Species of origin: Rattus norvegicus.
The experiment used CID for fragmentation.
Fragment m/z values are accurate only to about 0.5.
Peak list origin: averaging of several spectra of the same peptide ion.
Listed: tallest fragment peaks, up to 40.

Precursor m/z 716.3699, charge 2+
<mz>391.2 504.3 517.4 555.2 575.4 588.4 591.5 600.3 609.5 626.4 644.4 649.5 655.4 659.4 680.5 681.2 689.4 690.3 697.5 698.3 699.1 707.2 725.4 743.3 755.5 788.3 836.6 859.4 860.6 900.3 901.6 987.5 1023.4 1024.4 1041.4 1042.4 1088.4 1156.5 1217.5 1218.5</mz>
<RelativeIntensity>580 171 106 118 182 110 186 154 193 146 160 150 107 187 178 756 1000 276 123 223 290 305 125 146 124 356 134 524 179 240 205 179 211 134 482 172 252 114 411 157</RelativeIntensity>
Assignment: TIETQAVNALDEK [high, 99%]
Explained intensity: 67%
Backbone bonds with an ion: 10 of 12
Species: Rattus norvegicus
Residues the ladder does not order: T1-I2, E12-K13
Annotated peaks: 391.2 [y3], 504.3 [y4], 575.4 [y5], 689.4 [y6], 788.3 [y7], 859.4 [y8], 987.5 [y9], 1088.4 [y10], 1217.5 [y11], 609.5 [y11^2+], 644.4 [b6], 743.3 [b7], 1041.4 [b10], 1156.5 [b11], 555.2 [b5-18], 626.4 [b6-18], 725.4 [b7-18], 1023.4 [b10-18], 707.2 [precursor-18^2+], 690.3 [y6 iso1], 860.6 [y8 iso1], 1024.4 [b10-18 iso1], 1042.4 [b10 iso1], 1218.5 [y11 iso1]